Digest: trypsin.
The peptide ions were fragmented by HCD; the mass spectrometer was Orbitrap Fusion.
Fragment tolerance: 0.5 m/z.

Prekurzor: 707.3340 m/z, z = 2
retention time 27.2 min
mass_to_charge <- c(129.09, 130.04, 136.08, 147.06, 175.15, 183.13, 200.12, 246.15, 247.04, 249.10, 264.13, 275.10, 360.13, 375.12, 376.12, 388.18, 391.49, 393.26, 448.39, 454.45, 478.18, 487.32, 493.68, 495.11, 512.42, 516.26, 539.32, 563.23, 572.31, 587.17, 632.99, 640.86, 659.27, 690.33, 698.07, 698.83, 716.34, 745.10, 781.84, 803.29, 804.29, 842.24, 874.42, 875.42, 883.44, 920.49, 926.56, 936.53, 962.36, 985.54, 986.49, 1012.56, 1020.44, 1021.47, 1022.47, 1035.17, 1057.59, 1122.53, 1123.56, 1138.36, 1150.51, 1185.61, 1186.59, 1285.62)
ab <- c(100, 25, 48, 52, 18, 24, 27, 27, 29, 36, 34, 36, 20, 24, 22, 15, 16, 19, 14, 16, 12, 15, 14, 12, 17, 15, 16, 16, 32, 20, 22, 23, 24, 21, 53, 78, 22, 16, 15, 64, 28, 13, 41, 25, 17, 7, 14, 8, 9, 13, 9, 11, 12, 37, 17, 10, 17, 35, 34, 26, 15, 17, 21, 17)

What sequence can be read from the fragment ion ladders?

Given a precursor m/z of 707.3340 and a charge of 2+, the neutral mass equals 1412.653 Da.

y ions in order from the C-terminus, measured from water plus a proton (19.018):
y1 147.06: +128.04 = K/Q
y2 246.15: +99.09 = V
y3 360.13: +113.98 = N
y5 572.31: +212.18 = tentatively D + P, or L/I + V, order unknown
y6 659.27: +86.96 = S
y7 716.34: +57.07 = G
y8 803.29: +86.95 = S
y9 874.42: +71.13 = A
y10 1021.47: +147.05 = F
y11 1122.53: +101.06 = T
y12 1285.62: +163.09 = Y
Gap between the last y ion and the whole peptide (MH+): 128.04 = K/Q

What the steps support is (K/Q)YTFASGS<212.18>NV(K/Q); they leave the rest open.

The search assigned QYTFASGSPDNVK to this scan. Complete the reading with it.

Gap 212.18 -> PD (212.080)
Total: 1412.657 Da calculated, 1412.653 Da from the precursor.

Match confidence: secure
Annotation:
  129.09 y1-H2O
  136.08 immonium Y
  147.06 y1
  246.15 y2
  264.13 a2
  275.10 b2-NH3
  360.13 y3
  375.12 b3-H2O
  393.26 b3 or y8-H2O^2+
  572.31 y5
  659.27 y6
  698.07 prec-H2O^2+
  716.34 y7
  803.29 y8
  804.29 y8 M+1
  842.24 b8
  874.42 y9
  875.42 y9 M+1
  1021.47 y10
  1022.47 y10 M+1
  1122.53 y11
  1150.51 b11-H2O
  1285.62 y12